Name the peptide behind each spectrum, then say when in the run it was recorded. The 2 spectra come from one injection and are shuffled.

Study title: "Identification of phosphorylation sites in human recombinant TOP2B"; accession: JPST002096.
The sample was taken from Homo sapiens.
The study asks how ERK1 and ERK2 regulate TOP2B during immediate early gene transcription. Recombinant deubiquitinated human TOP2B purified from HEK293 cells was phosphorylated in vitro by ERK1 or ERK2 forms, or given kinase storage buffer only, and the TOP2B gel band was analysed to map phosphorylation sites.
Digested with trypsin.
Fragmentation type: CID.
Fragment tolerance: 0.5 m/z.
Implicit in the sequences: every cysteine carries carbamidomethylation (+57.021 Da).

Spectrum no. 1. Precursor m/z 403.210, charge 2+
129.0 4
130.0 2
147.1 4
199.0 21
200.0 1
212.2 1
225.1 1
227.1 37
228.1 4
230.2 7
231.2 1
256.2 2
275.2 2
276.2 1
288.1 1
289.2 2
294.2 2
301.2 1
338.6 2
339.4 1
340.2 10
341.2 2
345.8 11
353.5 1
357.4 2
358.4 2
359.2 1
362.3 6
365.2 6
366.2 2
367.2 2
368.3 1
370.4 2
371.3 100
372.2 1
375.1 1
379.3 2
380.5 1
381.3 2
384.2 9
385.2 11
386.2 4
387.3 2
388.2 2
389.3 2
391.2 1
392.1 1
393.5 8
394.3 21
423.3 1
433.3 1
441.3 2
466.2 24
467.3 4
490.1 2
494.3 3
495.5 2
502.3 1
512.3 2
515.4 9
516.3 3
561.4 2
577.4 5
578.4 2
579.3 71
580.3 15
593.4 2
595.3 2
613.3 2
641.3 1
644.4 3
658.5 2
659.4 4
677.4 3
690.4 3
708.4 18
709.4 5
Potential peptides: {"PEITAM[Oxidation]K": "99%"}
Labelled peaks:
y1 147.1
y2 294.2
y3 365.2
y4 466.2
y5 579.3
y6 708.4
b2 227.1
b3 340.2
b4 441.3
b5 512.3
b6 659.4
y1-H2O 129.0
y5-H2O 561.4
y6-H2O 690.4
y6-H2O^2 345.8
b5-H2O 494.3
a2 199.0
prec-H2O^2 394.3
y3 13C 366.2
y4 13C 467.3
y5 13C 580.3
y6 13C 709.4
Retention time: 37.6 min

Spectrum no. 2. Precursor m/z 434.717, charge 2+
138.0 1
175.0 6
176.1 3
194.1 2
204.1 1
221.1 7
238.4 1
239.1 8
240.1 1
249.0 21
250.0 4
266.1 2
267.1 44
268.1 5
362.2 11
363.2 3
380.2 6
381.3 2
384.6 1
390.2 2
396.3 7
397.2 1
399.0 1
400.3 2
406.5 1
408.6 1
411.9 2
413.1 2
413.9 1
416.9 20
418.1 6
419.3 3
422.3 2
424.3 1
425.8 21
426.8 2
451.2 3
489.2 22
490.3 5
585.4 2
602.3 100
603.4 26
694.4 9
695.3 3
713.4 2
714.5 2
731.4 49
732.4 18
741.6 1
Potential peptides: {"HELANER": "99%"}
Labelled peaks:
y1 175.0
y3 418.1
y4 489.2
y5 602.3
y6 731.4
b2 267.1
b3 380.2
b4 451.2
b6 694.4
y6-H2O 713.4
b2-H2O 249.0
b3-H2O 362.2
a2 239.1
prec-H2O^2 425.8
b3-H2O 13C 363.2
b3 13C 381.3
y4 13C 490.3
y5 13C 603.4
b6 13C 695.3
y6 13C 732.4
Retention time: 19.9 min